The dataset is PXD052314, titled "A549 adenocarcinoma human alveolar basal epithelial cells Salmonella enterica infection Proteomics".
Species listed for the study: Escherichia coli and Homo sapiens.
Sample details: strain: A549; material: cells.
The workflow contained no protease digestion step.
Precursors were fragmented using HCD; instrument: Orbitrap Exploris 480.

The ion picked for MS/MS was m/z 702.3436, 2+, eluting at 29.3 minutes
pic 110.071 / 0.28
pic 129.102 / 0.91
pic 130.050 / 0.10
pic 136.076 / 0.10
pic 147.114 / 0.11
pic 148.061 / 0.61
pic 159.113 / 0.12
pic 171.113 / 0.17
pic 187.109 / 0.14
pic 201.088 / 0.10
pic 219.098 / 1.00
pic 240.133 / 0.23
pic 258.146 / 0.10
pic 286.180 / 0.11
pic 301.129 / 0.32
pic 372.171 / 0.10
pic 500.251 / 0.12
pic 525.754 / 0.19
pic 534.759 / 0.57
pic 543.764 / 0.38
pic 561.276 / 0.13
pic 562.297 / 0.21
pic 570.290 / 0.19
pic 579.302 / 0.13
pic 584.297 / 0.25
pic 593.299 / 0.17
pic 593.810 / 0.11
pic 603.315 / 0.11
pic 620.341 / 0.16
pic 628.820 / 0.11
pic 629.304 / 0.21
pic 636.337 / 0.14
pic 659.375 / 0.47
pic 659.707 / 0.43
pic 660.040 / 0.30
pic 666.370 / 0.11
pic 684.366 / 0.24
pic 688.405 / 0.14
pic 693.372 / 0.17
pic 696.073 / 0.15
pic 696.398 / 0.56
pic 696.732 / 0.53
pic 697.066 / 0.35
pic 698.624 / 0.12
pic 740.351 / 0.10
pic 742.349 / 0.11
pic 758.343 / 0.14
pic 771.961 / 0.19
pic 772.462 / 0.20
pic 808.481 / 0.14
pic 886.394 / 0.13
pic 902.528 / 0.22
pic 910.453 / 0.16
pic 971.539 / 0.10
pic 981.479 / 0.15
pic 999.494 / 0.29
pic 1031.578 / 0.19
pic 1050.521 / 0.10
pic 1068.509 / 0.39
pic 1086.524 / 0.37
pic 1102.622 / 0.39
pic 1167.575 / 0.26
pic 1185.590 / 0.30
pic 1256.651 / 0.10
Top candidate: EKAYHEQLSVAE, firm
Elemental formula: C61H94N16O22
Error: -0.2 ppm
Cleavages seen: 8 of 11
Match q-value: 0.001
Precursor neutral mass: 1402.673 Da
Peaks accounted for: imm(H) 110.071 | y1-H2O 130.050 | imm(Y) 136.076 | y1 148.061 | int(SV-CO) 159.113 | int(VA) 171.113 | int(SV) 187.109 | y2-H2O 201.088 | y2 219.098 | b2-H2O 240.133 | b2 258.146 | int(YH) 301.129 | b8(2+) 500.251 | b9-H2O(2+) 534.759 | b9(2+) 543.764 | b10-H2O(2+) 584.297 | b10(2+) 593.299 | b11(2+) 628.820 | b5 629.304 | b6 758.343 | b7 886.394 | b8-H2O 981.479 | b8 999.494 | b9-H2O 1068.509 | b9 1086.524 | b10-H2O 1167.575 | b10 1185.590 | b11 1256.651